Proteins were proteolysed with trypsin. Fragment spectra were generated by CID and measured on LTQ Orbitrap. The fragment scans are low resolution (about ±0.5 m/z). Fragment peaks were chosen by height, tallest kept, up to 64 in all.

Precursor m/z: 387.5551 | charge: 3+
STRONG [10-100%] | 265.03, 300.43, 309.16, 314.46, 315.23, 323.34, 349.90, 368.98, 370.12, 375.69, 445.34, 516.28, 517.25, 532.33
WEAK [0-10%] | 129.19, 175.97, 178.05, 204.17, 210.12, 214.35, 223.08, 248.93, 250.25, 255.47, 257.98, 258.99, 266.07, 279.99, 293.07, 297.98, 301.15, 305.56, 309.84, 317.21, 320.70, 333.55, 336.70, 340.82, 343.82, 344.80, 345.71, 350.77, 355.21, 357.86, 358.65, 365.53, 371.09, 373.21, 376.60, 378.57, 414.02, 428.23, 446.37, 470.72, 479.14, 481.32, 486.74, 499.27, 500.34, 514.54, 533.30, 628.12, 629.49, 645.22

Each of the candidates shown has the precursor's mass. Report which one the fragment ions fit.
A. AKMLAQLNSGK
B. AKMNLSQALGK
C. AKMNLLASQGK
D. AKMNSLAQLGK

AKMNSLAQLGK, option D. b and y ions matched in the spectrum: 7 for A, 12 for B, 9 for C and 14 for D.

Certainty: 0.99
Labelled peaks: 129.19 -> y1-H2O, 204.17 -> y2, 317.21 -> y3, 323.34 -> b6²⁺, 349.90 -> b7-H2O²⁺ or y7-H2O²⁺, 414.02 -> b8-H2O²⁺, 445.34 -> y4, 446.37 -> y4+i, 481.32 -> y9²⁺, 516.28 -> y5, 517.25 -> y5+i, 532.33 -> b5, 533.30 -> b5+i, 629.49 -> y6